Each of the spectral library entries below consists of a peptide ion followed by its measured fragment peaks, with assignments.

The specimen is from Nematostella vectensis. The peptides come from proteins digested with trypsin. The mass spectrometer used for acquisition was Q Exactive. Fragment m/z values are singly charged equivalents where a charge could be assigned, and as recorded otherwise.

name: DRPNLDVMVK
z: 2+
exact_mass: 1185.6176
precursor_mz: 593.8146
peaks:
  84.04: 9
  84.08: 29  # immonium K-NH3
  86.10: 42  # immonium L/I
  101.07: 10
  104.05: 26  # immonium M
  110.07: 22
  120.08: 11
  129.10: 53  # y_1-H2O
  130.09: 27  # y_1-NH3
  136.08: 25
  141.10: 95
  147.11: 45  # y_1
  169.10: 74
  175.12: 29
  219.11: 15
  226.12: 25
  246.16: 10
  246.18: 18  # y_2
  267.12: 10
  272.13: 9  # b_2
  341.14: 61
  355.07: 25
  412.22: 14
  440.21: 27  # int(PNLD)
  633.31: 52
  669.37: 20
  711.34: 37  # b_6
  746.40: 75
  810.41: 31  # b_7
  845.47: 40
  941.45: 42  # b_8
  960.50: 12
  1012.52: 12  # a_9
  1017.52: 100
  1019.51: 12
  1040.51: 18  # b_9
  1071.59: 30  # y_9
  1088.55: 80
  1168.59: 17
  1408.59: 11
ID confidence: very strong, 99%